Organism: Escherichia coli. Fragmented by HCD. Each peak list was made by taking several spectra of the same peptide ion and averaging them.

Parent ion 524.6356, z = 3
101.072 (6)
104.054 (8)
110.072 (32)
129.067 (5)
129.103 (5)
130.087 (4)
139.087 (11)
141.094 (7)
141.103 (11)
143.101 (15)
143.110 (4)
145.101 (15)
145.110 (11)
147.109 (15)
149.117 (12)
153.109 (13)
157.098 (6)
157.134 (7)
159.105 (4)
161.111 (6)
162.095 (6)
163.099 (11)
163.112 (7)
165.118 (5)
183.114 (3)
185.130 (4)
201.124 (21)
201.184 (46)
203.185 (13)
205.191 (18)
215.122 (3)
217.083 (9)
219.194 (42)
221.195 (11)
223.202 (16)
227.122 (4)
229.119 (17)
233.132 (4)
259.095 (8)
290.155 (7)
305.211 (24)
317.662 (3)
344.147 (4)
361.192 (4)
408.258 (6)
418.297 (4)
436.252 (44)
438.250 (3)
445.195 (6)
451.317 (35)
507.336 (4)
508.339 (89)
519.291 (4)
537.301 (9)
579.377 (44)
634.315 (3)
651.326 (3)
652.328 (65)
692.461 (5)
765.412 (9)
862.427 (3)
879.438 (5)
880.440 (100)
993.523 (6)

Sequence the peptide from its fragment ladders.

Neutral mass 1570.885 Da (precursor m/z 524.6356, 3+).

The y ladder begins at 19.018 (water plus a proton) and is read from the C-terminus:
y1 451.317: +432.299 = K(+304.21)
y2 508.339: +57.022 = G
y3 579.377: +71.038 = A
y4 692.461: +113.084 = L/I
The gap from the last y ion to the whole peptide (MH+) is 879.43, which corresponds to residues left unassigned

For the b series, read from the N-terminus and start from a proton (1.007):
b1 436.252: +435.245 = M with the terminal +304.21
b2 537.301: +101.049 = T
b3 652.328: +115.027 = D
b4 765.412: +113.084 = L/I
b5 880.440: +115.028 = D
b6 993.523: +113.083 = L/I
From the final b ion to the full peptide (MH+, water subtracted): 560.36 = tentatively K(+304.21) + Q, order unknown

Matched peptide: [iTRAQ8plex]-MTDLDLAGK[iTRAQ8plex]. Calculated mass: 1570.885 Da. The mass differences alone cannot distinguish L from I.

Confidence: secure, 99%
Annotation: int. AG-CO (101.072); imm M (104.054); int. AG (129.067); int. LA-CO (157.134); int. LA (185.130); int. DL-CO (201.124); int. TD (217.083); int. DL (229.119); whole tag (305.211); int. DLD (344.147); a1 (408.258); b1 (436.252); int. TDLD (445.195); y1 (451.317); y2 (508.339); b2-H2O (519.291); b2 (537.301); y3 (579.377); b3-H2O (634.315); b3 (652.328); y4 (692.461); b4 (765.412); b5-H2O (862.427); b5 (880.440); b6 (993.523)